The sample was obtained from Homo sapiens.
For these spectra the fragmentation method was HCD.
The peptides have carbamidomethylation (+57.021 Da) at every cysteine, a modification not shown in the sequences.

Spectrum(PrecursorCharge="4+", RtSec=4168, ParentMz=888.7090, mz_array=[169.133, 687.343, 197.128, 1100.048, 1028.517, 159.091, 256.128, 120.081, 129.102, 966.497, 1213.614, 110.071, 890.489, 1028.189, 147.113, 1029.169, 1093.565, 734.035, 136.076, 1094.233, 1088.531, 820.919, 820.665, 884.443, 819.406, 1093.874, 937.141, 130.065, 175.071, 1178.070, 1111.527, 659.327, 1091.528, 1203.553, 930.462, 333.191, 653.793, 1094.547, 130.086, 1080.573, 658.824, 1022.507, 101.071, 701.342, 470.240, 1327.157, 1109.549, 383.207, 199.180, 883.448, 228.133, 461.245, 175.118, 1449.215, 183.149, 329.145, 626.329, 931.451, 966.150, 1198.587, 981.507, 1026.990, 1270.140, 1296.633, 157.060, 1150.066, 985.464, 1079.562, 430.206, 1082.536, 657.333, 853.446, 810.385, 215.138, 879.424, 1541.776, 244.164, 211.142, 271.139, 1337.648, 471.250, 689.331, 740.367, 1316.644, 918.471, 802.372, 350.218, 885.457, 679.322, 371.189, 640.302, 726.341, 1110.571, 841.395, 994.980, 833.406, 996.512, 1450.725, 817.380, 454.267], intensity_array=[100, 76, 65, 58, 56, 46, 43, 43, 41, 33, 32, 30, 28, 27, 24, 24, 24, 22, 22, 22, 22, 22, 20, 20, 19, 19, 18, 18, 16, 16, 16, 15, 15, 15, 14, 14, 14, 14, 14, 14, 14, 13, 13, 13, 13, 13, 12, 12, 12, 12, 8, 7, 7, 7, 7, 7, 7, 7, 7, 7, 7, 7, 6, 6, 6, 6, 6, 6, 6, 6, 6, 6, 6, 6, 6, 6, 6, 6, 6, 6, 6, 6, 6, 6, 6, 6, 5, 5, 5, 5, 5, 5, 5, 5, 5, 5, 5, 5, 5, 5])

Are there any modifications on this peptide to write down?
No modifications to list.

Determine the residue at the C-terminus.
Lysine [K].

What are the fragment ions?
- y1, 147.113
- y2, 333.191
- y3, 461.245
- y5, 687.343
- y6, 802.372
- y7, 930.462
- y10, 1203.553
- y11, 1316.644
- y11++, 658.824
- y17++, 994.980
- y18+++, 701.342
- y19++, 1100.048
- y22++, 1213.614
- y23++, 1270.140
- y24++, 1327.157
- y26+++, 937.141
- y27+++, 966.150
- y28++, 1541.776
- y28+++, 1028.189
- y30+++, 1093.565
- b2, 175.071
- b4, 371.189
- y1-H2O, 129.102
- y1-NH3, 130.086
- y19-NH3++, 1091.528
- b2-H2O, 157.060
- b3-H2O, 256.128
- b11-NH3, 1109.549
- precursor-NH3++++, 884.443
- internal-AGV, 228.133
- internal-GVN, 271.139
- internal-PVW, 383.207
- internal-VWSG, 430.206
- internal-PLKD, 454.267
- internal-PVWS, 470.240
- internal-PVWSGV, 626.329
- imm Q, 101.071
- imm W, 159.091
- y11++ M+1, 659.327
- y28+++ M+1, 1028.517

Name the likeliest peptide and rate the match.
SSVPVWSGVNIAGVPLKDLNSDIGTDKDPEQWK (secure, 99%)

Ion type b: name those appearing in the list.
b2 and b4.

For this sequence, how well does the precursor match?
Theoretical m/z = 888.7059, thus error = +3.5 ppm.

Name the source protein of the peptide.
L-lactate dehydrogenase A-like 6B (LDHAL6B, Q9BYZ2), residues 245 to 277.